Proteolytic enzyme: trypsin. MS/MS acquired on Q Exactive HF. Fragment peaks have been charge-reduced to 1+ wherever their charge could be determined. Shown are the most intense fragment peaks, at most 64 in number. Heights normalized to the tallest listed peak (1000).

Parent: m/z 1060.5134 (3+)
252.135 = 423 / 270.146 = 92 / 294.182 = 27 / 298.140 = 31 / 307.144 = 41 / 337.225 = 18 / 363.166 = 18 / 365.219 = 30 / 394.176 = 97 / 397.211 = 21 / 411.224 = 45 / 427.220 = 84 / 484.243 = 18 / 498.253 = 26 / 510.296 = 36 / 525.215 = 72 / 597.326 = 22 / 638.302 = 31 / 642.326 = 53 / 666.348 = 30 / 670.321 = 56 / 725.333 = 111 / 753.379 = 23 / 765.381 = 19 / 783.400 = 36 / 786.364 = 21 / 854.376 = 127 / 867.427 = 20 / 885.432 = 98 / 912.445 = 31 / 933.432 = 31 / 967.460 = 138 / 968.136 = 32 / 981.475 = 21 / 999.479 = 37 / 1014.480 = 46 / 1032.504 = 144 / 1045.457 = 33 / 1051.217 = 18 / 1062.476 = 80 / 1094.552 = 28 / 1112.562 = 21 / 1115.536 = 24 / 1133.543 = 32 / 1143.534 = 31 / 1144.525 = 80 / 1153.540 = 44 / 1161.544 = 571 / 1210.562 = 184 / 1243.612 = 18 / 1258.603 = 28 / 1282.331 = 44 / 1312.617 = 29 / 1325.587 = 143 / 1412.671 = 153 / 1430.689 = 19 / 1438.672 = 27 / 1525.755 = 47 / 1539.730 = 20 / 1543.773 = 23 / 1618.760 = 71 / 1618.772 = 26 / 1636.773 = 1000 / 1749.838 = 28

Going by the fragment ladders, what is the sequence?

A precursor at m/z 1060.5134 with charge 3+ means a neutral mass of 3178.518 Da.

The y ions, taken from the C-terminus, build up from water plus a proton (19.018):
y2 307.144: +288.126 = a gap that fits C(+57.02) + K (order open)
y3 394.176: +87.032 = S
y4 525.215: +131.039 = M
y5 638.302: +113.087 = L/I
y6 725.333: +87.031 = S
y7 854.376: +129.043 = E
y8 967.460: +113.084 = L/I
y9 1153.540: +186.080 = W
y10 1210.562: +57.022 = G
y11 1325.587: +115.025 = D
y12 1438.672: +113.085 = L/I
y13 1539.730: +101.058 = T
y14 1636.773: +97.043 = P
From the last y ion to the intact peptide (MH+): 1542.75 = an unassigned stretch

The b ladder begins at 1.007 (a proton) and is read from the N-terminus:
b? 397.211: +396.204 = an unassigned stretch
b? 510.296: +113.085 = L/I
b? 597.326: +87.030 = S
b? 885.432: +288.106 = a gap that fits C(+57.02) + K, or C(+57.02) + Q (order open)
b? 1032.504: +147.072 = F
b? 1161.544: +129.040 = E
b? 1258.603: +97.059 = P
b? 1430.689: +172.086 = a gap that fits A + T (order open)
b? 1543.773: +113.084 = L/I

Combined: [gap 396.204]LS[gap 288.106]FEP[gap 172.086]LPTLDGWLESLMS[gap 288.126]. These steps give only the mass of each gap. Each L may be isoleucine.

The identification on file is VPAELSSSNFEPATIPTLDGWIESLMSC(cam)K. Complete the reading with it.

VPAE accounts for the 396.204 gap (calc. 396.201).
SSN accounts for the 288.106 gap (calc. 288.107).
AT accounts for the 172.086 gap (calc. 172.085).
C(cam)K accounts for the 288.126 gap (calc. 288.126).
Its calculated mass is 3178.520 Da, and the precursor gives 3178.518.

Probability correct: 0.99
Peak identities: 307.144 -> y2, 394.176 -> y3, 525.215 -> y4, 638.302 -> y5, 725.333 -> y6, 363.166 -> y6^2+, 854.376 -> y7, 967.460 -> y8, 1153.540 -> y9, 1210.562 -> y10, 1325.587 -> y11, 1438.672 -> y12, 1539.730 -> y13, 1636.773 -> y14, 397.211 -> b4, 510.296 -> b5, 597.326 -> b6, 885.432 -> b9, 1032.504 -> b10, 1161.544 -> b11, 1258.603 -> b12, 1430.689 -> b14, 1543.773 -> b15, 1618.760 -> y14-18, 666.348 -> b7-18, 753.379 -> b8-18, 867.427 -> b9-18, 1143.534 -> b11-18, 1144.525 -> b11-17, 1312.617 -> b13-17, 1412.671 -> b14-18, 1525.755 -> b15-18, 1133.543 -> a11, 252.135 -> int PAT-18, 270.146 -> int PAT, 298.140 -> int PAE, 411.224 -> int PAEL, 427.220 -> int PTLD, 484.243 -> int PTLDG, 498.253 -> int PAELS, 670.321 -> int PTLDGW